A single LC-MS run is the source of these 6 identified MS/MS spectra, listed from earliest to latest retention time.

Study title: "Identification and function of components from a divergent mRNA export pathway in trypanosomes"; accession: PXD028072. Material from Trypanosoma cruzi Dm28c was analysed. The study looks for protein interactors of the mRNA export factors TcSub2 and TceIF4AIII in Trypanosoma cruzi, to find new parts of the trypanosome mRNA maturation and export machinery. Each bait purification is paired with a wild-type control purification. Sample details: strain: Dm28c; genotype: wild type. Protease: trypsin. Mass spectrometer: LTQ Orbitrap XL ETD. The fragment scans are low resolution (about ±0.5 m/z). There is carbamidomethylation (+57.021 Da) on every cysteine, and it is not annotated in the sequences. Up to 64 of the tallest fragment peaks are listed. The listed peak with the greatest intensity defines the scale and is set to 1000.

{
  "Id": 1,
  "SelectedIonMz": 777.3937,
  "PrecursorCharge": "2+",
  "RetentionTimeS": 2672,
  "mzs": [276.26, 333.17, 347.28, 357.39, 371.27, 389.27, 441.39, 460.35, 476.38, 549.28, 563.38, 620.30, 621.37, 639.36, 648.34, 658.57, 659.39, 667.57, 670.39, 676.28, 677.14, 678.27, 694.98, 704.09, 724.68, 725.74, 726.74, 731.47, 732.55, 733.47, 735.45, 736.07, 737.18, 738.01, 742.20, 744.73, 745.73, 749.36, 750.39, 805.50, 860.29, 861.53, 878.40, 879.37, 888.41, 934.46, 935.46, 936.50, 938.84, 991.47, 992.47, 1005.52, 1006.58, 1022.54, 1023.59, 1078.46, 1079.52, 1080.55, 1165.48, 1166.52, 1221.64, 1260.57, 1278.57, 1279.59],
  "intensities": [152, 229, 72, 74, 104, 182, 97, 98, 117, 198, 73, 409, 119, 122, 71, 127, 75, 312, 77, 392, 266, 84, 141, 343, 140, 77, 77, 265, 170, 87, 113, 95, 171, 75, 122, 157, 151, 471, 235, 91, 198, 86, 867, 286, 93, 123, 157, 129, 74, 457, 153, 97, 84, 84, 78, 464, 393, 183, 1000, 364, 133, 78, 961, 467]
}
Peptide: FKLSSIEEATDSAR
Est. probability: 99%
Could also be: n/a
Matched intensity: 67%
Bond coverage: 10 of 13
Ions assigned:
276.26,b2
333.17,y3
371.27,b3-H2O
389.27,b3
476.38,b4
549.28,y5
563.38,b5
620.30,y6
621.37,y6 13C
648.34,a6
676.28,b6
704.09,y13++
749.36,y7
750.39,y7 13C
805.50,b7
878.40,y8
879.37,y8 13C
934.46,b8
991.47,y9
992.47,y9 13C
1005.52,b9
1078.46,y10
1079.52,y10 13C
1165.48,y11
1166.52,y11 13C
1221.64,b11
1260.57,y12-H2O
1278.57,y12
1279.59,y12 13C

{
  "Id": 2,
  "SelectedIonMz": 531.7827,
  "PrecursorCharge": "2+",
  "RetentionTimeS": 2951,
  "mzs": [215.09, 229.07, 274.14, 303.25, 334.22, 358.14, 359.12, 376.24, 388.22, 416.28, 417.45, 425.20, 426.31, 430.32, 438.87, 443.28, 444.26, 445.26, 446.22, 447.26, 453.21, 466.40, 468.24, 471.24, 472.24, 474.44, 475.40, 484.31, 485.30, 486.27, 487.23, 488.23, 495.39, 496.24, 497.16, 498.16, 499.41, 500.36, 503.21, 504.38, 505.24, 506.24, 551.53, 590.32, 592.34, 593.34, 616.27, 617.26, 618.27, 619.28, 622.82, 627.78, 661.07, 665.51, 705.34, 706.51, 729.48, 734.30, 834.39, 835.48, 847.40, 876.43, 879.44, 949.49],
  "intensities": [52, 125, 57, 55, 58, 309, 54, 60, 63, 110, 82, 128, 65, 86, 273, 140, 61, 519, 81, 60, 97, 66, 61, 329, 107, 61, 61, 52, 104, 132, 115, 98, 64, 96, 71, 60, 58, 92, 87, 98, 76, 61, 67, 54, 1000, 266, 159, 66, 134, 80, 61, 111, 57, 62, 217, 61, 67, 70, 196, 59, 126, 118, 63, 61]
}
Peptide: LDEIFGNVR
Est. probability: 99%
Could also be: n/a
Matched intensity: 50%
Bond coverage: 7 of 8
Organism: Trypanosoma cruzi
Ions assigned:
229.07,b2
274.14,y2
358.14,b3
359.12,b3 13C
388.22,y3
445.26,y4
446.22,y4 13C
453.21,b4-H2O
471.24,b4
472.24,b4 13C
590.32,a5
592.34,y5
593.34,y5 13C
618.27,b5
705.34,y6
706.51,y6 13C
834.39,y7
835.48,y7 13C
949.49,y8

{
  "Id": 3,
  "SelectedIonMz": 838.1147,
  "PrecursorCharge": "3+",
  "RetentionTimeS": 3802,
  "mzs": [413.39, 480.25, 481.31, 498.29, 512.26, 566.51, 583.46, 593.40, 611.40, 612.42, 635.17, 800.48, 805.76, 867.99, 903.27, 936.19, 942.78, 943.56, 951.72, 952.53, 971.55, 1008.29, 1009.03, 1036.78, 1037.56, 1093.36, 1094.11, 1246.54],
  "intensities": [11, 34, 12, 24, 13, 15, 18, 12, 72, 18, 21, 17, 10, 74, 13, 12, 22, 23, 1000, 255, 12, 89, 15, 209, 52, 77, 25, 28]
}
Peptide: EVVLGLPAPYNTDTVLASLHSTSK
Est. probability: 90%
Could also be: n/a
Matched intensity: 71%
Bond coverage: 5 of 23
Organism: Trypanosoma cruzi
Ions assigned:
480.25,b5-H2O
481.31,b5-H2O 13C
498.29,b5
611.40,b6
612.42,b6 13C
943.56,y9
951.72,y18++
1008.29,y19++
1036.78,y20++
1093.36,y21++

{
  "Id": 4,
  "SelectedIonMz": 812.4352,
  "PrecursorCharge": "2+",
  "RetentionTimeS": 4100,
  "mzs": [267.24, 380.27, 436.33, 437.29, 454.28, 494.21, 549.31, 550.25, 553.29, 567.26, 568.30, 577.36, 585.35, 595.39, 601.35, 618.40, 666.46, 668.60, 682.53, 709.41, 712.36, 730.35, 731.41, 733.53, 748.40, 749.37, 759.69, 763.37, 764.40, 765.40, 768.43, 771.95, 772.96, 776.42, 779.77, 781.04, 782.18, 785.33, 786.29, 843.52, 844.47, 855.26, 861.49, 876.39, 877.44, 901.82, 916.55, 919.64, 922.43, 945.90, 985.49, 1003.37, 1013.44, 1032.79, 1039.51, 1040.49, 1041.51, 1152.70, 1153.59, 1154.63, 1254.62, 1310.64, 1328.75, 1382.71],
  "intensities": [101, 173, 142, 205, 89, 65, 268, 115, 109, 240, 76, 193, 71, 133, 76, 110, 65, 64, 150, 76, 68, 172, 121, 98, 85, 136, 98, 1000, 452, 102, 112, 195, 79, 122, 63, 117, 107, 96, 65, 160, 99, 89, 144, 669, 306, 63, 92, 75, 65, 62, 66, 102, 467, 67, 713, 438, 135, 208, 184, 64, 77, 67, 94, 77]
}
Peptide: EIAGTLYLPLSFDGK
Est. probability: 99%
Could also be: n/a
Matched intensity: 54%
Bond coverage: 7 of 14
Ions assigned:
454.28,b5-H2O
553.29,y5
567.26,b6-H2O
568.30,b6-H2O 13C
585.35,b6
618.40,y11-H2O++
666.46,y6
682.53,y13-H2O++
730.35,b7-H2O
748.40,b7
763.37,y7
764.40,y7 13C
843.52,b8-H2O
844.47,b8-H2O 13C
861.49,b8
876.39,y8
877.44,y8 13C
1039.51,y9
1040.49,y9 13C
1152.70,y10
1153.59,y10 13C
1310.64,y12

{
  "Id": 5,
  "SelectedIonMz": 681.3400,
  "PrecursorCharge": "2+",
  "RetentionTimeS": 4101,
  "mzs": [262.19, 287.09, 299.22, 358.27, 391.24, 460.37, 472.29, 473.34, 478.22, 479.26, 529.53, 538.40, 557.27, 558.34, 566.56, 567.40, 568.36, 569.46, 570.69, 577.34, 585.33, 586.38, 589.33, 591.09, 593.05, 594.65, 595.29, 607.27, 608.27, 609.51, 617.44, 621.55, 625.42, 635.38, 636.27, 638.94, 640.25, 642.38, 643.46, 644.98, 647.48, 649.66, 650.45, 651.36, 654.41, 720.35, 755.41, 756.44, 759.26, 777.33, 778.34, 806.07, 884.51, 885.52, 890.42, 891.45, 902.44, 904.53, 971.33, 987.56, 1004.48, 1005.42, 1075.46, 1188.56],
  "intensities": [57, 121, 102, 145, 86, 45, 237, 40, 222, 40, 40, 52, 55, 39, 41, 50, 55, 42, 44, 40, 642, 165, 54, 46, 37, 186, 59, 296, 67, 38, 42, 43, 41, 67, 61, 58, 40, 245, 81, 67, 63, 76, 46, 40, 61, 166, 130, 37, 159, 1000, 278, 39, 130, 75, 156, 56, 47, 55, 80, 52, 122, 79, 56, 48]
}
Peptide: [+42.0106]-MLANIGLESESR
Est. probability: 99%
Could also be: n/a
Matched intensity: 73%
Bond coverage: 10 of 11
Organism: Trypanosoma cruzi
Ions assigned:
262.19,y2
287.09,b2
358.27,b3
391.24,y3
472.29,b4
473.34,b4 13C
478.22,y4
479.26,y4 13C
538.40,y10++
557.27,a5
567.40,b5-H2O
568.36,b5-NH3
585.33,b5
586.38,b5 13C
589.33,y5-H2O
607.27,y5
608.27,y5 13C
642.38,b6
643.46,b6 13C
720.35,y6
755.41,b7
756.44,b7 13C
777.33,y7
778.34,y7 13C
884.51,b8
885.52,b8 13C
890.42,y8
891.45,y8 13C
987.56,y9-NH3
1004.48,y9
1005.42,y9 13C
1075.46,y10
1188.56,y11

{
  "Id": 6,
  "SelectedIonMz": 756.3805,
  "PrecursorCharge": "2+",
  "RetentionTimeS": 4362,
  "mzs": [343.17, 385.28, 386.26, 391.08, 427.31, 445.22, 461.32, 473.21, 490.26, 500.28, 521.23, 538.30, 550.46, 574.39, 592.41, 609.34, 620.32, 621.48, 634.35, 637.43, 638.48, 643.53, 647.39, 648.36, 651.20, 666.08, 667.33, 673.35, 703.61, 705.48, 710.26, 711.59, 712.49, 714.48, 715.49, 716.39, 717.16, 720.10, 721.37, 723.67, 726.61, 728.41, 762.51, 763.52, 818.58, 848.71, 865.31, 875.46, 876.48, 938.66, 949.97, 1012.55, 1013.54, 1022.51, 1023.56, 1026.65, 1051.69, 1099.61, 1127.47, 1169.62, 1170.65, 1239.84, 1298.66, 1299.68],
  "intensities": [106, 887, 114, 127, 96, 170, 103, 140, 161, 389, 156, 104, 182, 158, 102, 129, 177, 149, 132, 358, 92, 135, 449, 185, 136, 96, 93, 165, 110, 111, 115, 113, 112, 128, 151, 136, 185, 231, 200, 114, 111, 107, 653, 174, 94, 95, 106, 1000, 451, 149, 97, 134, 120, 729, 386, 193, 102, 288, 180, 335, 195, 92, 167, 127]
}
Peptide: VNEFFIDFDPLR
Est. probability: 99%
Could also be: n/a
Matched intensity: 60%
Bond coverage: 8 of 11
Organism: Trypanosoma cruzi
Ions assigned:
343.17,b3
385.28,y3
386.26,y3 13C
473.21,b4-NH3
490.26,b4
500.28,y4
609.34,a5
620.32,b5-NH3
637.43,b5
638.48,b5 13C
647.39,y5
648.36,y5 13C
762.51,y6
763.52,y6 13C
865.31,b7
875.46,y7
876.48,y7 13C
1012.55,b8
1022.51,y8
1023.56,y8 13C
1127.47,b9
1169.62,y9
1170.65,y9 13C
1298.66,y10
1299.68,y10 13C